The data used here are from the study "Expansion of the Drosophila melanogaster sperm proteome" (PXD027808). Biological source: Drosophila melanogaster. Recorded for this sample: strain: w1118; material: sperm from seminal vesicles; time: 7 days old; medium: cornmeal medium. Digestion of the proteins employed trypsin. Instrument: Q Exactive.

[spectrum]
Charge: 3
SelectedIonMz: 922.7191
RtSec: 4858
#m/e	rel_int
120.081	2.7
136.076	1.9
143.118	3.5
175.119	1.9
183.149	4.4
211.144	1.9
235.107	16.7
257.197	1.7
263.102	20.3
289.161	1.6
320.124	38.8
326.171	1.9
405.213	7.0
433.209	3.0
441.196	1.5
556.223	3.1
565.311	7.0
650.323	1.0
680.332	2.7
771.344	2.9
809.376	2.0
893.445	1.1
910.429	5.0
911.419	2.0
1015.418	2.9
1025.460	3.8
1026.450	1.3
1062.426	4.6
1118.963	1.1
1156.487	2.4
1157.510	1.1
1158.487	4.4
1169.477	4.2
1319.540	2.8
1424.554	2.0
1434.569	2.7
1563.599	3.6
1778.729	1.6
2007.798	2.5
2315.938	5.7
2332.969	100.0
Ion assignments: 175.12 (y1); 289.16 (y2); 565.31 (y4); 680.33 (y5); 809.38 (y6); 910.43 (y7); 1025.46 (y8); 1156.49 (y9); 1319.54 (y10); 1434.57 (y11); 1563.60 (y12); 1778.73 (y14); 1062.43 (y17++); 1118.96 (y18++); 263.10 (b2); 320.12 (b3); 433.21 (b4); 2315.94 (y19-H2O); 1158.49 (y19-H2O++); 235.11 (a2); 405.21 (a4); 183.15 (internal IP-CO); 211.14 (internal IP); 326.17 (internal PID); 441.20 (internal PIDD); 556.22 (internal PIDDD); 120.08 (imm(F)); 136.08 (imm(Y))
Candidate sequences:
1. DFGIPIDDDSKEDYMDTEDYLNR 0.90
Modifications: none | Elemental formula: C118H172N28O47S | Monoisotopic mass: 2765.1650 Da | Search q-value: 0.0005 | From protein: Dynein heavy chain at 16F (Dhc16F, Q9VWZ3) | Observed mass: 2765.135 Da | Order not fixed by the main ion series: D1-F2, S10-K11, Y20-L21